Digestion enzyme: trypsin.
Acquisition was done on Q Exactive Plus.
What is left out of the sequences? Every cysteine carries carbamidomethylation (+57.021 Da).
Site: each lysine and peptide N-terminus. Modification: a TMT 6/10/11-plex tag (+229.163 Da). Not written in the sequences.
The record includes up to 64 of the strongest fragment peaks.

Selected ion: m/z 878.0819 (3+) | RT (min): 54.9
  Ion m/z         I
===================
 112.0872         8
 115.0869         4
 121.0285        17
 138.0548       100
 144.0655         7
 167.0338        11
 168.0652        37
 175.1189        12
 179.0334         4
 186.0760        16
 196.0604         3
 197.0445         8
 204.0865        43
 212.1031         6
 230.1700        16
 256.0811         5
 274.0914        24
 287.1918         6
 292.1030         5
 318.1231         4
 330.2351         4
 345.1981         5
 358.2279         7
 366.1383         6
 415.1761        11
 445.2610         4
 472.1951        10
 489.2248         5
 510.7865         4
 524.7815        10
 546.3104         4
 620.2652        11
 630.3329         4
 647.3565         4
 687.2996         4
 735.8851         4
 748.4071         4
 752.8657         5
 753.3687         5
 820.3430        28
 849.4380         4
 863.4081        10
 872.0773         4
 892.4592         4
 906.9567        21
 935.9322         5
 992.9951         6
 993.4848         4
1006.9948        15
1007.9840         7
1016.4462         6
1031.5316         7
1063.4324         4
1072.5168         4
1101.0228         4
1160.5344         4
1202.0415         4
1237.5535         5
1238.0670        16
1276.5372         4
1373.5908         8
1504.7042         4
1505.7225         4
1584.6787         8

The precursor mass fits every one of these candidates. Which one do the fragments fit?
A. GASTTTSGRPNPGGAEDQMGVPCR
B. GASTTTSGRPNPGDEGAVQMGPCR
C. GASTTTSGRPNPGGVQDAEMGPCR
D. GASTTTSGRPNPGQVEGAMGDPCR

Option C, GASTTTSGRPNPGGVQDAEMGPCR.

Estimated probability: 0.99
Assigned peaks: {"175.1189": "y1", "489.2248": "y4", "620.2652": "y5", "820.3430": "y7", "1063.4324": "y9", "1276.5372": "y12", "1373.5908": "y13", "687.2996": "y13^2+", "1584.6787": "y15", "287.1918": "b1", "358.2279": "b2", "445.2610": "b3", "546.3104": "b4", "647.3565": "b5", "748.4071": "b6", "892.4592": "b8", "524.7815": "b9^2+", "630.3329": "b11^2+", "735.8851": "b14^2+", "849.4380": "b16^2+", "906.9567": "b17^2+", "1006.9948": "b19^2+", "1072.5168": "b20^2+", "1101.0228": "b21^2+", "318.1231": "y2-NH3", "415.1761": "y3-NH3", "472.1951": "y4-NH3", "1031.5316": "b9-NH3", "330.2351": "a2", "872.0773": "p-H2O^3+", "212.1031": "int. PGG", "112.0872": "immonium R-NH3", "230.1700": "cleaved tag"}